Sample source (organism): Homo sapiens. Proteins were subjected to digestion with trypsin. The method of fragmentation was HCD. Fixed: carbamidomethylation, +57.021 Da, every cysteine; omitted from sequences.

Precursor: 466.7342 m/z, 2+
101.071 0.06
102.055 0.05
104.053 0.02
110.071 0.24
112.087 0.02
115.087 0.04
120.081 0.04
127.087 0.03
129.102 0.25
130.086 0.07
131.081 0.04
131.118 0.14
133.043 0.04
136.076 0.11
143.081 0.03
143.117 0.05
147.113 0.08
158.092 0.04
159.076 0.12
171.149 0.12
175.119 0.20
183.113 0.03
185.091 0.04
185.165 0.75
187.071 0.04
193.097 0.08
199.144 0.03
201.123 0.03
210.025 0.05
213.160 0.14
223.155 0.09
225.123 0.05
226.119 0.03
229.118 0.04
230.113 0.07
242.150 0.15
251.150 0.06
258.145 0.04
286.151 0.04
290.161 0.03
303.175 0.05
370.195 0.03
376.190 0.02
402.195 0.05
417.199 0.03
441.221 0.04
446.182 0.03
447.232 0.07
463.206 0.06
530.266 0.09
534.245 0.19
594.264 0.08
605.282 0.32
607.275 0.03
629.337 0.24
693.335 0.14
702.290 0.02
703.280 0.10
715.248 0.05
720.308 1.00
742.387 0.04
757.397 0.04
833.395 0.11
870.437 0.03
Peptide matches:
1. VLN[Deamidated]AACQR (prob. 0.99)
Elemental formula: C37H65N13O13S
Precursor mass error: -0.8 ppm
Explained intensity: 54%
Bonds covered: 7 of 7
Protein's organism: Homo sapiens
Residues whose order the peaks leave open: none
Peak labels:
| m/z | ion |
|---|---|
| 101.07 | immonium Q |
| 112.09 | immonium R-NH3 |
| 115.09 | int(AA-CO) |
| 133.04 | immonium C(cam) |
| 143.08 | int(AA) |
| 158.09 | y1-NH3 |
| 159.08 | int(N[Deamidated]A-CO) |
| 175.12 | y1 |
| 185.17 | a2 |
| 187.07 | int(N[Deamidated]A) |
| 201.12 | int(LN[Deamidated]-CO) |
| 213.16 | b2 |
| 229.12 | int(LN[Deamidated]) |
| 286.15 | y2-NH3 |
| 303.18 | y2 |
| 417.20 | y7++ |
| 446.18 | y3-NH3 |
| 463.21 | y3 |
| 534.25 | y4 |
| 605.28 | y5 |
| 703.28 | y6-NH3 |
| 720.31 | y6 |
| 833.40 | y7 |